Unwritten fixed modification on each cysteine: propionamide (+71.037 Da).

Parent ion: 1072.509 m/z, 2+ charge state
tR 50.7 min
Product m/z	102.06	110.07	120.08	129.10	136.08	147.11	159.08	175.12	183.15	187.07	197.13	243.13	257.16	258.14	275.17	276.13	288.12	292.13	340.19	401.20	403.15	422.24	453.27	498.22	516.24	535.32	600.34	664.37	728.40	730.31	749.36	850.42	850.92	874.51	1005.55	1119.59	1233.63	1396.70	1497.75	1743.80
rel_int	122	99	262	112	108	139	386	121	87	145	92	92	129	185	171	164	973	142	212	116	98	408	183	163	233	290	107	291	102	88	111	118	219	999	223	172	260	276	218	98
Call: TGEIDMTYNNMPIELFQK
Confidence: 0.99
Modified residues: none | Share of listed intensity explained: 87% | Measured neutral mass: 2143.003 Da | Order not shown by the fragments: T1-G2, P12-I13
Peak assignments:
147.11,y1
275.17,y2
422.24,y3
535.32,y4
664.37,y5
874.51,y7
1005.55,y8
1119.59,y9
1233.63,y10
1396.70,y11
1497.75,y12
1743.80,y14
159.08,b2
288.12,b3
401.20,b4
516.24,b5
129.10,y1-H2O
257.16,y2-H2O
258.14,y2-NH3
498.22,b5-H2O
730.31,b7-H2O
187.07,int(GE)
243.13,int(EI)
276.13,int(FQ)
340.19,int(PIE)
453.27,int(PIEL)
600.34,int(PIELF)
728.40,int(PIELFQ)
102.06,imm(E)
120.08,imm(F)
136.08,imm(Y)

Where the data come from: The peptides come from proteins digested with trypsin. The spectra were recorded on Q Exactive.